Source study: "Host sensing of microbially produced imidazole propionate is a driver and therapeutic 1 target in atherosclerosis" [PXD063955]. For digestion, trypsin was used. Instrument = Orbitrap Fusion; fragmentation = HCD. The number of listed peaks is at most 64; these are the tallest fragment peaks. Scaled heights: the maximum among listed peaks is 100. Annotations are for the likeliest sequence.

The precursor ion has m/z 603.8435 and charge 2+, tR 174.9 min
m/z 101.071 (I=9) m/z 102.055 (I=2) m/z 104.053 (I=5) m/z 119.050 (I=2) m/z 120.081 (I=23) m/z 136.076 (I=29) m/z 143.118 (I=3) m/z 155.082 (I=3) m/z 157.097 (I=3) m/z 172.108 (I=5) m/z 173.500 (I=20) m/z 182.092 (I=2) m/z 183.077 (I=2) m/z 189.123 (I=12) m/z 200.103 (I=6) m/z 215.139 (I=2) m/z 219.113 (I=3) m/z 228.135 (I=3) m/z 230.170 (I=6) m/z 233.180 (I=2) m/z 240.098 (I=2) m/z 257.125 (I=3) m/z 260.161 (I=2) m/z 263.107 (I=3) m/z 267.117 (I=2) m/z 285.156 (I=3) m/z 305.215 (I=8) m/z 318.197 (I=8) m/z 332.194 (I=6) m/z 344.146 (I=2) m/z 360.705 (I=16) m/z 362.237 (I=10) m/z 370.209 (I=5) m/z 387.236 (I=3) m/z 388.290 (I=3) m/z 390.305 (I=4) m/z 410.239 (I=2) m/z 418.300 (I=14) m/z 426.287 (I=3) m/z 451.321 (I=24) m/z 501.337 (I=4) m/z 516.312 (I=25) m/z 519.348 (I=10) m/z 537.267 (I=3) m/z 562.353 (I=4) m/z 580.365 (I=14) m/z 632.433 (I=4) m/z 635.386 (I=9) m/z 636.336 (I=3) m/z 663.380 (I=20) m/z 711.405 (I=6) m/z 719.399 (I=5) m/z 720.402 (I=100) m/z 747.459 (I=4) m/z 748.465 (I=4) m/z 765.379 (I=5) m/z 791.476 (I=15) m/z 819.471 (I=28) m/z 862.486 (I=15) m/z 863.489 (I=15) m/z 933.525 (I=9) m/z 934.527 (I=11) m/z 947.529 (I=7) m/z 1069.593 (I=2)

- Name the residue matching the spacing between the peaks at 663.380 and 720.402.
  The gap equals 57.022 and corresponds to glycine (G), which has a residue mass of 57.021.

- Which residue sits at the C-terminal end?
  That is leucine or isoleucine (L/I).

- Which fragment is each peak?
  y2 = 189.123; y3 = 260.161; b1 = 362.237; b3 = 516.312; b4 = 663.380; b5 = 720.402; b6 = 819.471; b7 = 947.529; y4-H2O = 370.209; a4 = 635.386; a6 = 791.476; QAG internal = 257.125; GVQ internal = 285.156; immonium Q = 101.071; immonium F = 120.081; whole tag = 305.215

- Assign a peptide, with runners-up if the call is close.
  [+304.2071]-GPGFGVQAGL
Reliability: 0.99

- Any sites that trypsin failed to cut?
  It has none.

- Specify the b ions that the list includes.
  b1, b3, b4, b5, b6 and b7.